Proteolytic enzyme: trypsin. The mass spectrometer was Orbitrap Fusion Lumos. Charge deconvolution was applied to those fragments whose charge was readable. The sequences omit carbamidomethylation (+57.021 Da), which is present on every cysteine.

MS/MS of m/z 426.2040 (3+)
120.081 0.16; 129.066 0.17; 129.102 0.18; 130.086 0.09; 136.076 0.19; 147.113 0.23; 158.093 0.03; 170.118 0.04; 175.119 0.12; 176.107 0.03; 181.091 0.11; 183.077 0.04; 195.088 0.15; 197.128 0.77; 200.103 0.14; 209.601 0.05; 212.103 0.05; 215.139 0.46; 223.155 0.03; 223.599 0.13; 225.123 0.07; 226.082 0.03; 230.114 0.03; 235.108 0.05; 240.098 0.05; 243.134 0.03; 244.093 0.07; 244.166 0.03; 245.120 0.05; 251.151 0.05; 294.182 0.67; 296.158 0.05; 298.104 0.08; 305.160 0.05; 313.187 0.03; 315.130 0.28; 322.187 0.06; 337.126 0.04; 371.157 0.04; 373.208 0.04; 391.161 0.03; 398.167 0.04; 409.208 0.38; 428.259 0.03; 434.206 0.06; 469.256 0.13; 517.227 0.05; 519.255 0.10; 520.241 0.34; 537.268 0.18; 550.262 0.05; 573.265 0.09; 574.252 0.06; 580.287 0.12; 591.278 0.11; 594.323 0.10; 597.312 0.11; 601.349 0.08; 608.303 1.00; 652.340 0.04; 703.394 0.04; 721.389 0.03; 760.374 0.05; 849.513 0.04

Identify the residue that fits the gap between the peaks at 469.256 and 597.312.
The gap is 128.056, which matches glutamine (Q), residue mass 128.059.

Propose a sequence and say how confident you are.
HNHGAYQFFR
How sure: very strong
Other candidates: none close

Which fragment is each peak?
mz,ion
136.076,imm Y
120.081,imm F
195.088,b3++
469.256,y3
223.599,b4++
175.119,y1
580.287,y4-NH3
597.312,y4
322.187,y2
517.227,b5
305.160,y2-NH3
760.374,y5
371.157,b3-H2O
158.093,y1-NH3

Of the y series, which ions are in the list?
y1, y2, y3, y4 and y5.

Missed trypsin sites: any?
It has none.

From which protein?
N-alpha-acetyltransferase 40 (Naa40, Q8VE10), residues 178 to 187.

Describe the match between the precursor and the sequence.
The theoretical value, m/z 426.2039, yields a relative error of +0.3 ppm.